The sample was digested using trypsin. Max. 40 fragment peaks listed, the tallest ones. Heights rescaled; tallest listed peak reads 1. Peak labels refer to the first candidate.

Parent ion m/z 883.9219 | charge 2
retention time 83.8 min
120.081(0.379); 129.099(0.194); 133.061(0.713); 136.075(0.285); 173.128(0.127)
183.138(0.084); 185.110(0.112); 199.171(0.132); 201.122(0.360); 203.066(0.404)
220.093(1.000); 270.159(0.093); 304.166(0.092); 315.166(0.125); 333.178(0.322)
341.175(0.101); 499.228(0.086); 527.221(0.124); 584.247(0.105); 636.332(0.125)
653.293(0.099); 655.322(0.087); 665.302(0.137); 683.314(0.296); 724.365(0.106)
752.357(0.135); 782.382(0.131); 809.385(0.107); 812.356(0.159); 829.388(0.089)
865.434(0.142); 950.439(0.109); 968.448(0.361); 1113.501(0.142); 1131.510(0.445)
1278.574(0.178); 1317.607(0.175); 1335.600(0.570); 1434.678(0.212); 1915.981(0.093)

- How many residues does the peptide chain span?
  Number of residues: 16.

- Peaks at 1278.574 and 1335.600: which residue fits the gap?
  Difference 57.026, in line with glycine (G) (residue mass 57.021).

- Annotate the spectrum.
  120.081: imm(F) | 133.061: y1 | 136.075: imm(Y) | 173.128: int LS-28 | 201.122: int LS | 203.066: y2-17 | 220.093: y2 | 304.166: int FGV | 315.166: y3-18 | 333.178: y3 | 499.228: a5 | 527.221: b5 | 584.247: b6 | 636.332: y6 | 655.322: a7 | 665.302: b7-18 | 683.314: b7 | 809.385: b15-17^2 | 812.356: b8 | 950.439: b9-18 | 968.448: b9 | 1113.501: b10-18 | 1131.510: b10 | 1278.574: b11 | 1335.600: b12 | 1434.678: b13

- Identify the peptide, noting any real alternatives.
  * ADGPWGVEK[+27.9949]YFGVLSN 90%

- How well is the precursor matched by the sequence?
  Calculation gives m/z 883.9229, hence an error of -1.1 ppm.

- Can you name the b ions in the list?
  b5, b6, b7, b8, b9, b10, b11, b12 and b13.

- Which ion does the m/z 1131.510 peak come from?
  The peak at m/z 1131.510 comes from b10, that is, the first 10 residues (ADGPWGVEKY), charge 1+.